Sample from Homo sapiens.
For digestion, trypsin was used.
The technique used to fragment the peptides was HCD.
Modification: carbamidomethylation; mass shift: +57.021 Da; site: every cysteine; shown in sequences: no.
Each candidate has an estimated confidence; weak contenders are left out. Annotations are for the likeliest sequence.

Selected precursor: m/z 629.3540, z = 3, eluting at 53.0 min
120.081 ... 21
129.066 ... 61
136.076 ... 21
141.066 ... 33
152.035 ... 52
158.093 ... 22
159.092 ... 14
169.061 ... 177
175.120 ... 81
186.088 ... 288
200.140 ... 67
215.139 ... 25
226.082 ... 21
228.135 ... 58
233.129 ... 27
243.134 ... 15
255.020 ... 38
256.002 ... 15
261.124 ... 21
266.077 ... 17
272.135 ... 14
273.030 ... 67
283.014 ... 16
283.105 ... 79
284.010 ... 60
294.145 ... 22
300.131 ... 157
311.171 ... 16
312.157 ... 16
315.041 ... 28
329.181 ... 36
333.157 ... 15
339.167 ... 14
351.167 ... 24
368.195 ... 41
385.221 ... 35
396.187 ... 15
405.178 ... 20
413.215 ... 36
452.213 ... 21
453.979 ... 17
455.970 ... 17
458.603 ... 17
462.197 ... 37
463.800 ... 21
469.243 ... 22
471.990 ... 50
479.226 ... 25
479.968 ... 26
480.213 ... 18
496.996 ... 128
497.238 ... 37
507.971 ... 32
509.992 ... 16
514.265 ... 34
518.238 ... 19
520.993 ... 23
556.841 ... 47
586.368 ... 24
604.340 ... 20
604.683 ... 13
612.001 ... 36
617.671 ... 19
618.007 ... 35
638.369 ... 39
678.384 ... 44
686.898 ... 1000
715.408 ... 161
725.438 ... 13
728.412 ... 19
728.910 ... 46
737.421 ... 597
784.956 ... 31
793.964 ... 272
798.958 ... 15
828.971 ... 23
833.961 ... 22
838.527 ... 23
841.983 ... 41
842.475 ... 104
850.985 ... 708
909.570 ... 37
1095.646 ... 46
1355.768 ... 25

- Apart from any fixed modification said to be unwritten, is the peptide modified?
  Modifications to report: none.

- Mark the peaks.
  y1 +R 175.120
y5 586.368
y8²⁺ +ALR 463.800
y9²⁺ +W 556.841
y10²⁺ +Y 638.369
y11²⁺ +P 686.898
y12²⁺ +T 737.421
y13²⁺ +L 793.964
y14²⁺ +N 850.985
b2 +GQ 186.088
b3 +N 300.131
b4 +L 413.215
b5 +T 514.265
y6-NH3 725.438
y7-NH3 838.527
y8-NH3 909.570
y9-NH3 1095.646
y11-NH3 1355.768
y11-NH3²⁺ 678.384
y12-H2O²⁺ 728.412
y12-NH3²⁺ 728.910
y13-H2O²⁺ 784.956
y14-H2O²⁺ 841.983
y14-NH3²⁺ 842.475
b2-NH3 169.061
b3-NH3 283.105
b4-NH3 396.187
b5-NH3 497.238
a2 158.093
a3 272.135
a4 385.221
NL-CO internal 200.140
LT internal 215.139
NL internal 228.135
PY-CO internal 233.129
PY internal 261.124
NLT-H2O internal 311.171
NLT internal 329.181
PYWA internal 518.238
imm Y 136.076
imm W 159.092

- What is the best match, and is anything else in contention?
  GQNLTPYWALRLQGLR
Assignment confidence: almost certain

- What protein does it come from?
  Protein FAM234B (FAM234B, A2RU67), residues 413 to 428.

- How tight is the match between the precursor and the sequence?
  Calc. m/z 629.3514, error +4.2 ppm.

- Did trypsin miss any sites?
  1 altogether: after R11.